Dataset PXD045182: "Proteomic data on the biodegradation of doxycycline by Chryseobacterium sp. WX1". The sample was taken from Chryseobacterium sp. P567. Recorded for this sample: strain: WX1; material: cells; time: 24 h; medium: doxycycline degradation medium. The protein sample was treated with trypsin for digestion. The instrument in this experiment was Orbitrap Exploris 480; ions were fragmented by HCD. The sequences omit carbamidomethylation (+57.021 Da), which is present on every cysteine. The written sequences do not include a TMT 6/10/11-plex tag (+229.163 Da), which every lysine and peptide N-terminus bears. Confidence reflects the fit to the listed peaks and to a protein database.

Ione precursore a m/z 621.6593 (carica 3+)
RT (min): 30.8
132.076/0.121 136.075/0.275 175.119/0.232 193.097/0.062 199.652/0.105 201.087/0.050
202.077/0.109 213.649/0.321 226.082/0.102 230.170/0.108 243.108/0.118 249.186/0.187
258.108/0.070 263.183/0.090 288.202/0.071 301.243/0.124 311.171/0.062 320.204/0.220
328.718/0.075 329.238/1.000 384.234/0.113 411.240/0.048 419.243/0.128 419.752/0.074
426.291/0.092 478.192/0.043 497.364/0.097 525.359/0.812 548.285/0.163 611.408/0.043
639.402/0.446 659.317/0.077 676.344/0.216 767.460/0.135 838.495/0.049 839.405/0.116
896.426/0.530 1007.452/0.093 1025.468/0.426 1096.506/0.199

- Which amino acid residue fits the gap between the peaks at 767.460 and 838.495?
  For a gap of 71.035, the match is alanine (A), with residue mass 71.037.

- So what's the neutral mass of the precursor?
  1861.956 Da, found by subtracting 1.00728 from the m/z and multiplying the difference by 3.

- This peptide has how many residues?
  Length: 14 residues.

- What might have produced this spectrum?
  * VPVNQAEGYQEMIR | confident

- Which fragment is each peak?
  m/z 329.24: b(1)+
m/z 525.36: b(3)+
m/z 896.43: y(7)+
m/z 639.40: b(4)+
m/z 1025.47: y(8)+
m/z 136.08: Imm-Y
m/z 175.12: y(1)+
m/z 676.34: y(5)+
m/z 1096.51: y(9)+
m/z 548.29: y(4)+
m/z 767.46: b(5)+
m/z 419.24: y(3)+
m/z 301.24: a(1)+
m/z 243.11: NQ internal
m/z 839.41: y(6)+
m/z 230.17: tag ion
m/z 497.36: a(3)+
m/z 1007.45: y(8)-H2O+
m/z 426.29: b(2)+
m/z 659.32: y(5)-NH3+
m/z 288.20: y(2)+
m/z 258.11: QE internal
m/z 311.17: PVN internal
m/z 201.09: AE internal
m/z 838.50: b(6)+
m/z 478.19: EGYQ internal
m/z 611.41: a(4)+

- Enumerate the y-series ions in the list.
  y1, y2, y3, y4, y5, y6, y7, y8 and y9.

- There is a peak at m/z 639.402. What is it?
  That peak, m/z 639.402, is b(4)+: the first 4 residues (VPVN), charge 1+.